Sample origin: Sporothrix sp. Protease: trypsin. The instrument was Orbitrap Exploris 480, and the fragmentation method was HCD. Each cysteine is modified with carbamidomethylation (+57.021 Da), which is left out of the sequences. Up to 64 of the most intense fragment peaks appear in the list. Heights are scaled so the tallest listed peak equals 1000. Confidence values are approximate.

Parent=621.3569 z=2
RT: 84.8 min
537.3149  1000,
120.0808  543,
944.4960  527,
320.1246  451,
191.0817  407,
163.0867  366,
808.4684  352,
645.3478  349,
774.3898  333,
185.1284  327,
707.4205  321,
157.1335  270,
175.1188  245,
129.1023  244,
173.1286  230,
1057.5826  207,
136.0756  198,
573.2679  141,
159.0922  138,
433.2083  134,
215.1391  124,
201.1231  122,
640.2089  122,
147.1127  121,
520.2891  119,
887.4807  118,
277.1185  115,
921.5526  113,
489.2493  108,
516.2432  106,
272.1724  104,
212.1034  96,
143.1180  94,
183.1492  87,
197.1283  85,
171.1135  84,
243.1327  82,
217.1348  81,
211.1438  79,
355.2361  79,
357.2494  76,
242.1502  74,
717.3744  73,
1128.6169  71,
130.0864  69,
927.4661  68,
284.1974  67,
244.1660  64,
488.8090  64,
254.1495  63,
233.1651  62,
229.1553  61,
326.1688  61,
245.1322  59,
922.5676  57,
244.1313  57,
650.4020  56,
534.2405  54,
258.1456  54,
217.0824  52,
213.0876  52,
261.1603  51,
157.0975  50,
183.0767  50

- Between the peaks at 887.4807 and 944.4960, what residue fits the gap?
  The two peaks differ by 57.0153; this matches glycine (G), residue mass 57.0215.

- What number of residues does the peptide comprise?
  Residue count: 11.

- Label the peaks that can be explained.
  y1 +R (175.1188); y5 (645.3478); y6 +E (774.3898); y7 +L (887.4807); y8 +G (944.4960); y9 +L (1057.5826); y10 +A (1128.6169); b2 +LA (185.1284); b4 +LG (355.2361); y8-NH3 (927.4661); y9-H2O++ (520.2891); a2 (157.1335); internal-ALG (242.1502); internal-LGL (284.1974); W immonium (159.0922)

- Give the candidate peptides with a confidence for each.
  LALGLEGVWQR (very strong, 99%)